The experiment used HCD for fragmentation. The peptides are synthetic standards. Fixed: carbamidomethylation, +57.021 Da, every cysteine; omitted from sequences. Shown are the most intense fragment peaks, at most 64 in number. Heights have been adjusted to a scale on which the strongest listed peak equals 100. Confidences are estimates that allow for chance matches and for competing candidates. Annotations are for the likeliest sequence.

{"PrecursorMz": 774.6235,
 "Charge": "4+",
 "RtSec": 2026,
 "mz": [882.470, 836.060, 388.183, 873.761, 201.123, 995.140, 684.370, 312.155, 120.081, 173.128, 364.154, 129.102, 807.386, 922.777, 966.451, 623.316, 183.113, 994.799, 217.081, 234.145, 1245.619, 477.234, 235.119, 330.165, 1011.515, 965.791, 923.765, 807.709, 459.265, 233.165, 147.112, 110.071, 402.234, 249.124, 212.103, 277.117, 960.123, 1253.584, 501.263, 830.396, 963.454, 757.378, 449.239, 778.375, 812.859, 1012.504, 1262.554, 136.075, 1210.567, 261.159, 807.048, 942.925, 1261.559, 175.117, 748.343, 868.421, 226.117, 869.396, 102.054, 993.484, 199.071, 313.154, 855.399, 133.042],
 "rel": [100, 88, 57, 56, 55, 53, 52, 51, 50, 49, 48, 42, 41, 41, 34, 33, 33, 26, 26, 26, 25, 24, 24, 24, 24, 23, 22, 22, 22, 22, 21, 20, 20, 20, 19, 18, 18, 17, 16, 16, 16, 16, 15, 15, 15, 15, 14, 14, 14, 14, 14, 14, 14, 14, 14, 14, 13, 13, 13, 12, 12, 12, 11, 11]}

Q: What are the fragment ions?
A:
ion	m/z
y1 +K	147.112
y2 +S	234.145
y4 +PA	402.234
y7 +PQG	684.370
y9 +PT	882.470
y10 +E	1011.515
y12 +PH	1245.619
y12^2+	623.316
y22^3+	807.048
y23^2+ +S	1253.584
y23^3+	836.060
y24^3+ +L	873.761
y25^3+ +F	922.777
y26^3+ +E	965.791
y27^3+ +S	994.799
b2 +LS	201.123
b3 +E	330.165
b4 +F	477.234
y1-H2O	129.102
b2-H2O	183.113
b3-H2O	312.155
a2	173.128
a4	449.239
int(SE-H2O)	199.071
int(SE)	217.081
int(PQ)	226.117
int(FL-CO)	233.165
int(PH)	235.119
int(EF-CO)	249.124
int(FL)	261.159
int(EF)	277.117
immonium E	102.054
immonium H	110.071
immonium F	120.081
immonium C(cam)	133.042
y27^3+ iso1	995.140

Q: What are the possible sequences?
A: LSEFLSSAEIREEQCAPHEPTPQGPASK
Certainty: almost certain, 99%

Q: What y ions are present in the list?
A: y1, y2, y4, y7, y9, y10, y12, y22, y23, y24, y25, y26 and y27.

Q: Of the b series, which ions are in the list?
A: b2, b3 and b4.

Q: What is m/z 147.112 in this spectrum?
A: At m/z 147.112: y1, corresponding to the last residue (K), charge 1+.

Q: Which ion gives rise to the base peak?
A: Peak at m/z 882.470, assigned y9: the last 9 residues (PTPQGPASK), charge 1+.